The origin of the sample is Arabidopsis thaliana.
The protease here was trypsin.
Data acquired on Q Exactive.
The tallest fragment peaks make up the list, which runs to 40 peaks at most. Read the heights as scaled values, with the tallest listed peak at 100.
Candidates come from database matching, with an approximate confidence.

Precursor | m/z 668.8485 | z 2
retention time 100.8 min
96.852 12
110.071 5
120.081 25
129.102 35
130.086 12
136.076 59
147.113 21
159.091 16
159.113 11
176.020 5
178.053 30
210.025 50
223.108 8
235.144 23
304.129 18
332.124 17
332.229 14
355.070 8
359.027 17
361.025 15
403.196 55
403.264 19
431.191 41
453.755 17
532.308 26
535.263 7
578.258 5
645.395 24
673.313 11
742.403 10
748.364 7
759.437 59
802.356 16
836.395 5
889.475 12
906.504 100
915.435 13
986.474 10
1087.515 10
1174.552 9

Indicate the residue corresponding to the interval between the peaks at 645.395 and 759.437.
A residue mass of 114.043, that of asparagine (N), matches the observed gap of 114.042.

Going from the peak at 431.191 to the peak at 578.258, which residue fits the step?
Peak-to-peak difference 147.067; matches phenylalanine (F), residue mass 147.068.

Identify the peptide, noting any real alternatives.
(pyro)-QGYVFNIEAGKK [0.99]

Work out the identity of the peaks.
906.504 [y8] | 136.076 [Y immonium] | 759.437 [y7] | 403.196 [a4] | 431.191 [b4] | 129.102 [y1-H2O] | 532.308 [y5] | 120.081 [F immonium] | 645.395 [y6] | 147.113 [y1] | 403.264 [y4] | 304.129 [a3] | 453.755 [y8++] | 332.124 [b3] | 332.229 [y3] | 130.086 [y1-NH3] | 889.475 [y8-NH3] | 742.403 [y7-NH3] | 578.258 [b5]

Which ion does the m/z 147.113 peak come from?
For m/z 147.113, the assignment is y1: the last residue (K), charge 1+.

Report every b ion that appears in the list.
b3, b4 and b5.